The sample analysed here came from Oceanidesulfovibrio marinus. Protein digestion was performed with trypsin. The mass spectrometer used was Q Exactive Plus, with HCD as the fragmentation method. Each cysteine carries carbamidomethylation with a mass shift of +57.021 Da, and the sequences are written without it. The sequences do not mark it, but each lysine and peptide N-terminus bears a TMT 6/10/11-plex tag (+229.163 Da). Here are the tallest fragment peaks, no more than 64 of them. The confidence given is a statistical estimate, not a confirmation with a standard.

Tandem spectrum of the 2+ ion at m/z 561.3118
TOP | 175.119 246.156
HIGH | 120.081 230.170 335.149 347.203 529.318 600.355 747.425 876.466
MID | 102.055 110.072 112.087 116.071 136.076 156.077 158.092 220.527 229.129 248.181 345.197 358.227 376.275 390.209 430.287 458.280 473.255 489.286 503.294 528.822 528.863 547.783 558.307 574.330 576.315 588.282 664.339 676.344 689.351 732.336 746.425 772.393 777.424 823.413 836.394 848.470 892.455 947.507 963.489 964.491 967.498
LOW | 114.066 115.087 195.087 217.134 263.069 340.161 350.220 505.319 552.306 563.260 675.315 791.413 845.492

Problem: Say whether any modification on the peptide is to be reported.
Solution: No, there is none to report.

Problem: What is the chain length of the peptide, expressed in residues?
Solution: 8 residues long.

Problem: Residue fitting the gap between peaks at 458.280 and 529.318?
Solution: That is a gap of 71.038, so it matches alanine (A) (residue mass 71.037).

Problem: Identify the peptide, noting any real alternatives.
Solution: DLAAFEAR
Confidence: very strong, 99%
Competing matches: -

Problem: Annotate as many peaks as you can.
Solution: y1 +R (175.119); y2 +A (246.156); y6 (664.339); y7 +L (777.424); b1 +D (345.197); b2 +L (458.280); b3 +A (529.318); b4 +A (600.355); b5 +F (747.425); b6 +E (876.466); b7 +A (947.507); y1-17 (158.092); y2-17 (229.129); a2 (430.287); a6 (848.470); precursor-18(2+) (552.306); imm E (102.055); imm R-17 (112.087); imm F (120.081); intact tag (230.170)